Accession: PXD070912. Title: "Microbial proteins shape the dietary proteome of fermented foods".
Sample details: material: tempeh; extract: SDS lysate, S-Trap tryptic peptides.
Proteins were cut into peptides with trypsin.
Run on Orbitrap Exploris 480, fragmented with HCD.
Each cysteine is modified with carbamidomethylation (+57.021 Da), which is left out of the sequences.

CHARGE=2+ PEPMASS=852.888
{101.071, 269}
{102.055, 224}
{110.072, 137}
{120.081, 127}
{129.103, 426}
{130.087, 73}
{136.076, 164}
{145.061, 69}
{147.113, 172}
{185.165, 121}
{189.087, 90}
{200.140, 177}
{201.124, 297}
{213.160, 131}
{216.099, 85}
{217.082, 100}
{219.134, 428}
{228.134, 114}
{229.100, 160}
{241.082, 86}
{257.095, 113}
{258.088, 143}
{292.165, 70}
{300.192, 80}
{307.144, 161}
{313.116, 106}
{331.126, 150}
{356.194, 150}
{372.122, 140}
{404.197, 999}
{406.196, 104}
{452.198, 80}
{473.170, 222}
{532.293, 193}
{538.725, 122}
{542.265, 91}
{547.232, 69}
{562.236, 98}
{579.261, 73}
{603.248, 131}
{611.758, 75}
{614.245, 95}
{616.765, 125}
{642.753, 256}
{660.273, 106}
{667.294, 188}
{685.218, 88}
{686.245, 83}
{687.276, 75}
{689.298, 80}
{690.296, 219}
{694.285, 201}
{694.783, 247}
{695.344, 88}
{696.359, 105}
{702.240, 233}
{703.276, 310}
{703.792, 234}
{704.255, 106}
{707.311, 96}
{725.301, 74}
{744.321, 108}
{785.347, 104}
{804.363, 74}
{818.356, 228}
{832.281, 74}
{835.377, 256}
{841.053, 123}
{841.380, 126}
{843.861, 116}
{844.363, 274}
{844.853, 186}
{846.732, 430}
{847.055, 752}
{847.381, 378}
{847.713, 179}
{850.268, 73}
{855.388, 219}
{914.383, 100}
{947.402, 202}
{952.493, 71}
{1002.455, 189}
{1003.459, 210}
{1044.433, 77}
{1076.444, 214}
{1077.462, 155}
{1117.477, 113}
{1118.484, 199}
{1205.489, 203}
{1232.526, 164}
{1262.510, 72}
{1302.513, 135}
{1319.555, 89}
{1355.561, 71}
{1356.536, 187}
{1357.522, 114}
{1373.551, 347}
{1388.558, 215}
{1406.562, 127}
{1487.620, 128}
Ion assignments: y2+ at 219.13, b2+ at 228.13, b3+ at 356.19, b5+ at 542.27, b7+ at 785.35, b8+ at 914.38, b12+ at 1302.51, b13+ at 1373.55, y1-H2O+ at 102.06, y2-H2O+ at 201.12, b13-H2O+ at 1355.56, b13-NH3+ at 1356.54, a2+ at 200.14, prec-NH3++ at 844.36, immonium Q at 101.07
Peptide candidates: {"NLQGENEEEDSGAIVT": 0.99}
Mods: none | Monoisotopic mass: 1703.7486 Da | Matched intensity: 18% | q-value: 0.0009 | Observed mass: 1703.761 Da | Order not shown by the fragments: N1-L2, G4-E5, N6-E7, E9-G12, V15-T16